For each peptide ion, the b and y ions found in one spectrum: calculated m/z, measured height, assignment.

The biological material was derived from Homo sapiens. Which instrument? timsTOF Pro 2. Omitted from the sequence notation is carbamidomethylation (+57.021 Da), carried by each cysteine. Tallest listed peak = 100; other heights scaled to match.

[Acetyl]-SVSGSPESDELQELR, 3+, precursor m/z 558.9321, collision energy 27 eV
[
417.246 (100) y3
460.204 (71) b5
545.304 (52) y4
658.388 (80) y5
1017.401 (14) b10
1130.485 (30) b11
1258.543 (57) b12
]

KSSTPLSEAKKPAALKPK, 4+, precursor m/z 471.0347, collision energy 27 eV
[
244.166 (52) y2
251.137 (33) b5 2+
362.739 (34) y7 2+
372.261 (25) y3
404.214 (100) b4
501.267 (33) b5
526.353 (16) y10 2+
556.382 (63) y5
579.330 (18) b11 2+
590.874 (35) y11 2+
614.351 (49) b6
627.419 (34) y6
634.390 (92) y12 2+
690.932 (6) y13 2+
698.893 (30) b14 2+
701.383 (14) b7
724.472 (52) y7
739.459 (26) y14 2+
755.435 (37) b15 2+
789.983 (26) y15 2+
830.425 (22) b8
852.567 (25) y8
901.463 (26) b9
980.661 (23) y9
]

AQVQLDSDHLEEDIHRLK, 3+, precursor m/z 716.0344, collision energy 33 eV
[
200.103 (9) b2
299.171 (11) b3
416.298 (14) y3
427.230 (19) b4
540.314 (8) b5
553.357 (19) y4
576.822 (8) y9 2+
645.352 (19) y10 2+
655.341 (8) b6
666.441 (18) y5
683.318 (12) b12 2+
702.865 (11) y11 2+
742.373 (4) b7
746.381 (23) y12 2+
781.468 (4) y6
797.373 (2) b14 2+
803.895 (27) y13 2+
857.400 (9) b8
860.437 (45) y14 2+
910.510 (18) y7
924.466 (42) y15 2+
974.000 (100) y16 2+
994.459 (2) b9
1038.029 (10) y17 2+
1039.553 (2) y8
1152.637 (8) y9
1236.585 (4) b11
1289.696 (4) y10
]

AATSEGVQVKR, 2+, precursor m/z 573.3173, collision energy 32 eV
[
244.129 (32) b3
460.204 (19) b5
530.341 (26) y4
616.294 (34) b7
629.409 (17) y5
686.431 (67) y6
815.473 (49) y7
843.421 (36) b9
902.505 (100) y8
971.516 (16) b10
1003.553 (49) y9
1074.590 (6) y10
]

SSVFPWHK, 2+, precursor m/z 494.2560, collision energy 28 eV
[
274.140 (83) b3
421.208 (46) b4
470.251 (100) y3
567.304 (57) y4
714.372 (30) y5
813.441 (39) y6
900.473 (55) y7
]

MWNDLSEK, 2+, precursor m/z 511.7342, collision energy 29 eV
[
276.155 (18) y2
318.127 (20) b2
363.187 (31) y3
476.271 (19) y4
547.197 (19) b4
591.298 (18) y5
705.341 (100) y6
747.313 (20) b6
876.356 (7) b7
891.421 (75) y7
]

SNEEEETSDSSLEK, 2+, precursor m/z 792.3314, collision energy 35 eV
[
276.155 (65) y2
331.125 (57) b3
389.239 (56) y3
460.167 (100) b4
476.271 (38) y4
563.304 (30) y5
589.210 (91) b5
678.330 (65) y6
718.253 (74) b6
765.362 (73) y7
819.300 (52) b7
866.410 (79) y8
906.332 (30) b8
995.453 (12) y9
1124.495 (44) y10
1253.538 (43) y11
1382.581 (52) y12
]

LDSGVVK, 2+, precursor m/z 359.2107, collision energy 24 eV
[
246.181 (15) y2
316.150 (5) b3
345.250 (2) y3
373.172 (5) b4
402.271 (3) y4
472.240 (3) b5
489.303 (26) y5
571.309 (5) b6
604.330 (100) y6
]

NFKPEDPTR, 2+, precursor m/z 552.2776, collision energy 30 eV
[
373.219 (28) y3
617.289 (48) y5
714.342 (100) y6
731.336 (29) b6
828.389 (15) b7
842.437 (31) y7
]

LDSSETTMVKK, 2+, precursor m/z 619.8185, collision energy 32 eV
[
229.118 (62) b2
275.208 (87) y2
316.150 (32) b3
374.276 (61) y3
505.317 (36) y4
532.225 (9) b5
606.364 (63) y5
633.273 (39) b6
707.412 (47) y6
734.320 (46) b7
836.455 (35) y7
865.361 (18) b8
923.487 (19) y8
964.429 (19) b9
1010.519 (71) y9
1092.524 (20) b10
1125.546 (100) y10
]

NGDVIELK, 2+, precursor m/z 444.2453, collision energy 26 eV
[
260.197 (48) y2
287.099 (21) b3
386.167 (18) b4
389.239 (29) y3
499.251 (12) b5
502.324 (100) y4
601.392 (57) y5
716.419 (51) y6
773.440 (88) y7
]

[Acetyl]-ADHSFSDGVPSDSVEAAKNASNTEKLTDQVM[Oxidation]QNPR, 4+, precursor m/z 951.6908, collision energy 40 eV
[
386.215 (54) y3
453.173 (83) b4
528.225 (61) b10 2+
600.241 (100) b5
661.309 (35) y5
845.415 (75) y14 2+
859.322 (55) b8
888.436 (52) y7
958.390 (93) b9
1003.463 (55) y8
1045.518 (96) y18 2+
1081.037 (61) y19 2+
1104.510 (54) y9
1217.594 (77) y10
1423.683 (94) y26 2+
]